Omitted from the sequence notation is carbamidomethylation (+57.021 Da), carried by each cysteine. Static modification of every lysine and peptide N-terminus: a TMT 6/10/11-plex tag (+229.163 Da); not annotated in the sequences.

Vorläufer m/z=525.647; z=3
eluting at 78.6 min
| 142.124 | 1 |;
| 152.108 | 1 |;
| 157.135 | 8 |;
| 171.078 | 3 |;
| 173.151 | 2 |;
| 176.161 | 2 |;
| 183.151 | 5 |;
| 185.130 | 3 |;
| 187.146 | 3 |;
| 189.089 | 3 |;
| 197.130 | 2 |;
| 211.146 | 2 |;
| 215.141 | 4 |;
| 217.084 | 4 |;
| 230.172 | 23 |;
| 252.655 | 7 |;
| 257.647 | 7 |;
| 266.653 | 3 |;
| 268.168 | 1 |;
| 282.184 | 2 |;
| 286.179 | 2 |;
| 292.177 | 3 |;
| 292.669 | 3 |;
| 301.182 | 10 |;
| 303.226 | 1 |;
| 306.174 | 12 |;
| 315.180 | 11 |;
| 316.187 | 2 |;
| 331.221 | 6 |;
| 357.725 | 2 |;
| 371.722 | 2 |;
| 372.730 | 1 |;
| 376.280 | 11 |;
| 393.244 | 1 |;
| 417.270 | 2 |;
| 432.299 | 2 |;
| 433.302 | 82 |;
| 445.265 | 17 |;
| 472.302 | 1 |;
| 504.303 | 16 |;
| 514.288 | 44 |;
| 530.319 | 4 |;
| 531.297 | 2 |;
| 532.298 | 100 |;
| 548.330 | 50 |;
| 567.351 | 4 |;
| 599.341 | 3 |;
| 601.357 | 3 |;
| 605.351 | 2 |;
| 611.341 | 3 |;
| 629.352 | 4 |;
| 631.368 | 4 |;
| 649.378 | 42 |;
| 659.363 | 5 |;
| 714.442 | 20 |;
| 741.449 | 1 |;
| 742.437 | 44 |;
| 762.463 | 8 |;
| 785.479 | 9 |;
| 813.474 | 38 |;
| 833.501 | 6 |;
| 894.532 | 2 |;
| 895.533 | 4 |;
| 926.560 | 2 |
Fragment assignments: [(376.280, "y1 +K"), (433.302, "y2 +G"), (548.330, "y3 +D"), (649.378, "y4 +T"), (762.463, "y5 +L"), (833.501, "y6 +A"), (331.221, "b1 +T"), (445.265, "b2 +N"), (532.298, "b3 +S"), (629.352, "b4 +P"), (742.437, "b5 +I"), (813.474, "b6 +A"), (926.560, "b7 +L"), (530.319, "y3-H2O"), (631.368, "y4-H2O"), (316.187, "y4-H2O 2+"), (372.730, "y5-H2O 2+"), (514.288, "b3-H2O"), (611.341, "b4-H2O"), (303.226, "a1"), (417.270, "a2"), (504.303, "a3"), (601.357, "a4"), (714.442, "a5"), (785.479, "a6"), (157.135, "internal IA-CO"), (183.151, "internal PI-CO"), (185.130, "internal IA"), (187.146, "internal LT-CO"), (189.089, "internal TD-CO"), (197.130, "internal LT-H2O"), (211.146, "internal PI"), (215.141, "internal LT"), (217.084, "internal TD"), (268.168, "internal ALT-H2O"), (282.184, "internal PIA"), (286.179, "internal ALT"), (230.172, "tag ion")]
Match: TNSPIALTDGK (confidence 99%)
Intensity explained: 85%
Backbone bonds with an ion: 10 of 10
Protein match: Putative cell wall binding repeat 2-containing protein (Dhaf_4483, B8FWI6)
Species: Desulfitobacterium hafniense
Measured neutral mass: 1573.919 Da
Cleavage: one end was not made by the enzyme

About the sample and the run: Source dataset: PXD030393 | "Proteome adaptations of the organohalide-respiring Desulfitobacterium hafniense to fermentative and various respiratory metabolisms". The material is from Desulfitobacterium hafniense DCB-2. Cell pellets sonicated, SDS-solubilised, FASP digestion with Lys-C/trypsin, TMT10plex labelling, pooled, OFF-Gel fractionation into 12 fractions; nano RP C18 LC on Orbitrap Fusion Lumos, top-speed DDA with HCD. Conditions of this sample: strain: DCB-2; material: cells; extract: OFF-Gel peptide fraction; fraction: 07. Proteins were subjected to digestion with trypsin. Fragmentation by HCD; spectra measured on Orbitrap Fusion Lumos.